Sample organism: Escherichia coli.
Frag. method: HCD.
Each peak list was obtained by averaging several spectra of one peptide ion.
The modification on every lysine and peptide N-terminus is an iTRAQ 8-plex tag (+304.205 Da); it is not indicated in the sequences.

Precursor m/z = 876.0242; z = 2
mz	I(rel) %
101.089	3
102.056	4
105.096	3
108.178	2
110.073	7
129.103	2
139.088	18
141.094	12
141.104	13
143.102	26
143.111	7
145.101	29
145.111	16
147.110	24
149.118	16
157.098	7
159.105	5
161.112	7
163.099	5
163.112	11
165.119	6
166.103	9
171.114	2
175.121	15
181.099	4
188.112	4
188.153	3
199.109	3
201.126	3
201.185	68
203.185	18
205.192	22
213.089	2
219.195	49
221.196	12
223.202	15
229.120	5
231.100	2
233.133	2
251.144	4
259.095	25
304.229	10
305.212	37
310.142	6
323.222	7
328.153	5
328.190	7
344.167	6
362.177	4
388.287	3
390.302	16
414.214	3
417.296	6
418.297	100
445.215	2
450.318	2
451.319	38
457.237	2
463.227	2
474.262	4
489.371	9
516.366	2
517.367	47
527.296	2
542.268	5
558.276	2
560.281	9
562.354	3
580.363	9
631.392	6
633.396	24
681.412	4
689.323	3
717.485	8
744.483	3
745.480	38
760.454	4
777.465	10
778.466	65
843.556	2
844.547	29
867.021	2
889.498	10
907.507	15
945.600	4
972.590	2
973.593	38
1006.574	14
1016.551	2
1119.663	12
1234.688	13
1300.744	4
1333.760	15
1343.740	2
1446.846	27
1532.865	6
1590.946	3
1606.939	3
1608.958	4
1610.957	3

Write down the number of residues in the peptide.
10 amino acid residues.

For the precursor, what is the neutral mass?
Subtract 1.00728 from the m/z and multiply the result by 2: 1750.034 Da.

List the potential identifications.
1. LVDIVEPTEK, probability 0.99

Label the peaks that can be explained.
imm. E = 102.056, intact tag = 305.212, internal-EPT-H2O = 310.142, internal-EPT = 328.153, internal-VDI = 328.190, a1+ = 390.302, b1+ = 418.297, y1+ = 451.319, internal-DIVE = 457.237, a2+ = 489.371, b2+ = 517.367, y2-H2O+ = 562.354, y2+ = 580.363, y3+ = 681.412, a4+ = 717.485, b4+ = 745.480, y4-H2O+ = 760.454, y4+ = 778.466, b5+ = 844.547, parent-H2O++ = 867.021, y5-H2O+ = 889.498, y5+ = 907.507, a6+ = 945.600, b6+ = 973.593, y6+ = 1006.574, y7+ = 1119.663, y8+ = 1234.688, b9+ = 1300.744, y9+ = 1333.760

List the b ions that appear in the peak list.
b1, b2, b4, b5, b6 and b9.

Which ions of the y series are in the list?
y1, y2, y3, y4, y5, y6, y7, y8 and y9.

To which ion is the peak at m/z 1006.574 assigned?
For m/z 1006.574, the assignment is y6+: the last 6 residues (VEPTEK), charge 1+.